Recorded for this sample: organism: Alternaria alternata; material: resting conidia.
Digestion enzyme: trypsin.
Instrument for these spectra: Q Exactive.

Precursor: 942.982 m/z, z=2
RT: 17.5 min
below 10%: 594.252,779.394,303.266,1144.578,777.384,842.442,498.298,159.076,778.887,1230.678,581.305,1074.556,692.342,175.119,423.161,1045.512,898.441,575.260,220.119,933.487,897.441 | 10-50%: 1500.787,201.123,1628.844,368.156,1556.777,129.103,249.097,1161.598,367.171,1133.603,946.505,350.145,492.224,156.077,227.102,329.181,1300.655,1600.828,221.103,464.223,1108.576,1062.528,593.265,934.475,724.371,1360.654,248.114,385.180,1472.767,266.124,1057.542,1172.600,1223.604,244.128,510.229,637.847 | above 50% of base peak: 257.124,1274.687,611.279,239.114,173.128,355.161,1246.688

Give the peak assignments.
mz,ion
173.13,a2
201.12,b2
227.10,internal-PE
239.11,y2-H2O
257.12,y2
266.12,internal-QH
329.18,b3
355.16,internal-PEQ
367.17,y3-H2O
368.16,y3-NH3
385.18,y3
492.22,internal-PEQH
581.31,b10(2+)
593.27,y5-H2O
594.25,y5-NH3
611.28,y5
637.85,b11(2+)
724.37,y6
777.38,b7
778.89,y13(2+)
779.39,y13(2+) isotope
933.49,b8
934.48,p-NH3(2+)
1045.51,b9-NH3
1062.53,b9
1108.58,y9
1133.60,a10
1144.58,b10-NH3
1161.60,b10
1223.60,y10
1246.69,a11
1274.69,b11
1360.65,y11
1500.79,b13
1556.78,y13
1628.84,b14

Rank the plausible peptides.
1) TVQPVHDREVLPEQHT	0.99